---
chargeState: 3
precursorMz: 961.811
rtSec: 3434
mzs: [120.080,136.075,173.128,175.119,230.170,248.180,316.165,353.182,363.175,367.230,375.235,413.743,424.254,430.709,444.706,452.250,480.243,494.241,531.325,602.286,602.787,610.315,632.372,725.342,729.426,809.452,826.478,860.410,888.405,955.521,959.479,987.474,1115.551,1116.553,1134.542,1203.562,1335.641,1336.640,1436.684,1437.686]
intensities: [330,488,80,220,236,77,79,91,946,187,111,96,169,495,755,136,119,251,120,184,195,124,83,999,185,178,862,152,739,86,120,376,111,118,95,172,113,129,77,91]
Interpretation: (tmt)-HGGEDYVFSLLTGYC(cam)EPPTGVSLR (confidence 99%)
Modified residues: a TMT 6/10/11-plex tag on the N-terminus and carbamidomethylation on C15
Calculated mass: 2882.4112 Da
Matched intensity: 92%
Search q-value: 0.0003
Precursor neutral mass: 2882.411 Da
Order taken from the database: G3-E4, S9-L11, G13-Y14, G20-V21, S22-L23
What each peak is: y1 (175.12), y3 (375.24), y5 (531.33), y6 (632.37), y7 (729.43), y8 (826.48), y8++ (413.74), y9 (955.52), y10 (1115.55), y12 (1335.64), y13 (1436.68), b1 (367.23), b2 (424.25), b4 (610.32), b5 (725.34), b5++ (363.18), b6 (888.41), b6++ (444.71), b7 (987.47), b7++ (494.24), b8 (1134.54), y8-NH3 (809.45), b9-H2O (1203.56), b9-H2O++ (602.29), a6 (860.41), a7 (959.48), int PPTG (353.18), int PPTGV (452.25), imm. F (120.08), imm. Y (136.08), whole tag (230.17), b9-H2O++ 13C (602.79), y10 13C (1116.55), y12 13C (1336.64), y13 13C (1437.69)

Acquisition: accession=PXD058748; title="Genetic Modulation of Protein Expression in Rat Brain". Species: Rattus norvegicus. Protease used: trypsin. For these measurements the instrument was Orbitrap Fusion and fragmentation was done by HCD.